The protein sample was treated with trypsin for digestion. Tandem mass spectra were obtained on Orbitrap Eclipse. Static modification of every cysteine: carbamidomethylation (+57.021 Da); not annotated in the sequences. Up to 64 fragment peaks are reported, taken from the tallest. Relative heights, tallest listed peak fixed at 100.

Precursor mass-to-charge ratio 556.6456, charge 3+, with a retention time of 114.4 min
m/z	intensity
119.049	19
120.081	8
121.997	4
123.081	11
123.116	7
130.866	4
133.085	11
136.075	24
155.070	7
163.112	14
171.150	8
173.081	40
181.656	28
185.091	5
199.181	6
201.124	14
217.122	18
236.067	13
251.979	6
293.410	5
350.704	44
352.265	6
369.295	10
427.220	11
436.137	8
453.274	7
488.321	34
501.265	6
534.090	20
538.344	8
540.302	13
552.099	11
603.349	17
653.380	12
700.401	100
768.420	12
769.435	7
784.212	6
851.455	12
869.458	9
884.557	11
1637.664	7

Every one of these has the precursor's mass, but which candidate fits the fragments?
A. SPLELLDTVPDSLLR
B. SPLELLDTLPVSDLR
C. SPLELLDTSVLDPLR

The answer is A, SPLELLDTVPDSLLR.

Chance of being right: 0.99
Fragment annotation: 700.401 -> y6, 350.704 -> y6++, 488.321 -> y4, 603.349 -> y5, 201.124 -> internal TV, 540.302 -> b5, 768.420 -> b7, 653.380 -> b6, 851.455 -> b8-H2O, 427.220 -> b4, 869.458 -> b8, 453.274 -> internal PLEL, 185.091 -> b2